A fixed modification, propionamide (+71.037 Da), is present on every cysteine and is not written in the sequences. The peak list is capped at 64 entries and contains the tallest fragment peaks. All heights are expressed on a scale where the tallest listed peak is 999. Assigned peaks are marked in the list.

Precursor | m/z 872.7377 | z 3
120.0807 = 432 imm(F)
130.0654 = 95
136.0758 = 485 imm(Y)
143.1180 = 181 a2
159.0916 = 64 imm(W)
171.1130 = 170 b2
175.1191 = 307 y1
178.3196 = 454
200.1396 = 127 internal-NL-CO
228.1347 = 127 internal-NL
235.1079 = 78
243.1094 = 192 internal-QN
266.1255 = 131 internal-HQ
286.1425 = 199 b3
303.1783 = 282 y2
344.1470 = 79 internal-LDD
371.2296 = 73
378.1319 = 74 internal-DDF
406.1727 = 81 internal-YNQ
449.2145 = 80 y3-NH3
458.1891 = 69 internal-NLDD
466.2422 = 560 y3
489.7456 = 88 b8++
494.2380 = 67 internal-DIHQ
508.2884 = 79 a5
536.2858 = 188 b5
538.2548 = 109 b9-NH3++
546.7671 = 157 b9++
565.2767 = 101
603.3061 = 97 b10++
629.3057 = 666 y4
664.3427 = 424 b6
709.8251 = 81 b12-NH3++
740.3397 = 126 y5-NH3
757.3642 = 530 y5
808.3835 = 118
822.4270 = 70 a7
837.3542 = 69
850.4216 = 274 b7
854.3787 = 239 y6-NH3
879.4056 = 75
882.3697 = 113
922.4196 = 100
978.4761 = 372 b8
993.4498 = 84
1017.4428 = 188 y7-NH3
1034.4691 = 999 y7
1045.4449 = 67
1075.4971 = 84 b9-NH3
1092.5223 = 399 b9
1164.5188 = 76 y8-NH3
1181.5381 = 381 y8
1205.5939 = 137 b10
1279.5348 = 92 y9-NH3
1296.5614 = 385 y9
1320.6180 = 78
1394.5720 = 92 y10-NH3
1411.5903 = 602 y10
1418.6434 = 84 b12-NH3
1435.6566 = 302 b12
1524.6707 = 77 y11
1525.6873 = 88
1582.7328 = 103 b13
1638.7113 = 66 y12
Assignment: VADIHQWQNLDDFYNQYYQR
Reliability: secure
Modified residues: none
Chemical formula: C119H162N32O36
Intensity explained: 88%
Cleavages seen: 16 of 19
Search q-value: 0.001
Cleavage: one end was not made by the enzyme

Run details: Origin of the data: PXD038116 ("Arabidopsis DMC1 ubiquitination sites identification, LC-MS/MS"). The study asks how the meiotic recombinase DMC1 of Arabidopsis is ubiquitinated and degraded. Recombinant DMC1 expressed in and purified from E. coli was ubiquitinated in vitro and analysed by LC-MS/MS to map ubiquitinated lysines. Sample details: organism: Arabidopsis thaliana; material: recombinant DMC1 protein purified from Escherichia coli; treatment: in vitro ubiquitination assay. enzyme=trypsin. Instrument used: Orbitrap Fusion Lumos.